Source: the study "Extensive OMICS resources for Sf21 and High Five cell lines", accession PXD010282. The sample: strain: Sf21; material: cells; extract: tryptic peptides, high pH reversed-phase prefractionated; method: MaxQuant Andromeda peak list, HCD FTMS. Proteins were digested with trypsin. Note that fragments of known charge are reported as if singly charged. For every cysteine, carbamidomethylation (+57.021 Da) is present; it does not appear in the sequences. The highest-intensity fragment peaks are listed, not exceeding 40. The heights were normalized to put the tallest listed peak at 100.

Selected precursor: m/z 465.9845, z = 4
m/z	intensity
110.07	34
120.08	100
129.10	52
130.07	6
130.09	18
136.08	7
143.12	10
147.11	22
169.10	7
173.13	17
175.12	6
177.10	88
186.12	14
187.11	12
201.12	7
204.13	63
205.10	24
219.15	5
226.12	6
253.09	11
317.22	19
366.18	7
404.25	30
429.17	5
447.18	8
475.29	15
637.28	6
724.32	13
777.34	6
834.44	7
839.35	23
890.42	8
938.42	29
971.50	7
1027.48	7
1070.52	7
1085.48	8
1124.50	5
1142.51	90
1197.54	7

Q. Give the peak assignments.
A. 147.11 is y1 +K | 204.13 is y2 +G | 317.22 is y3 +L | 404.25 is y4 +S | 475.29 is y5 +A | 834.44 is y8 +DML | 971.50 is y9 +H | 205.10 is b2 +GF | 777.34 is b7 | 890.42 is b8 +L | 1027.48 is b9 +H | 1142.51 is b10 +D | 637.28 is b11^2+ +M | 129.10 is y1-H2O | 130.09 is y1-NH3 | 186.12 is y2-H2O | 187.11 is y2-NH3 | 1124.50 is b10-H2O | 177.10 is a2 | 173.13 is int. SL-CO | 201.12 is int. SL | 253.09 is int. HD | 366.18 is int. DLH | 110.07 is immonium H | 120.08 is immonium F

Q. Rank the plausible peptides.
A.
- GFVDKDDLHDMLASLGK	very strong

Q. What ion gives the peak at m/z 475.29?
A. m/z 475.29 corresponds to y5, i.e. the last 5 residues (ASLGK), charge 1+.

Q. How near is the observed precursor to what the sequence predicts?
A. The m/z calculates to 465.9845, so the error is +0.1 ppm.

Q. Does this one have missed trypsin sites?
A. 1 skipped, after K5.